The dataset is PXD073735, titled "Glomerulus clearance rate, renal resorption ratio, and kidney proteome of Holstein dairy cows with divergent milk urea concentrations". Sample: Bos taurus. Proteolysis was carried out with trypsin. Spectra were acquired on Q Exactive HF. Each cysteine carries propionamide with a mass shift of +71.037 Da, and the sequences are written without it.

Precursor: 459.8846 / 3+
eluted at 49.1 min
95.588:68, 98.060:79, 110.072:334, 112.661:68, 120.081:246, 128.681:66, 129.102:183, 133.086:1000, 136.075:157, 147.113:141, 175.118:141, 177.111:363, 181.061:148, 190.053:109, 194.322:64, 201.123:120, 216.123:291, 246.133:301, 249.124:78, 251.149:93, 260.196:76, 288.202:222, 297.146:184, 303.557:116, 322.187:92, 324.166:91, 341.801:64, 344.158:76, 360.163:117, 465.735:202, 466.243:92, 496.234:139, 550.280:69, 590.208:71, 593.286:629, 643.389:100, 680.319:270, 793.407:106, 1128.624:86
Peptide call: NM[Oxidation]SVHLSPCFR
Est. probability: 0.99
Elemental formula: C58H92N18O17S2 | Theoretical neutral mass: 1376.6329 Da | Error: -0.7 ppm | Matched intensity: 37% | Observed mass: 1376.632 Da | Order taken from the database: N1-V4
Marked peaks: 175.118 y1, 322.187 y2, 496.234 y3, 593.286 y4, 297.146 y4^2+, 680.319 y5, 793.407 y6, 465.735 y7^2+, 550.280 y9-NH3^2+, 324.166 SVH internal, 110.072 imm H, 120.081 imm F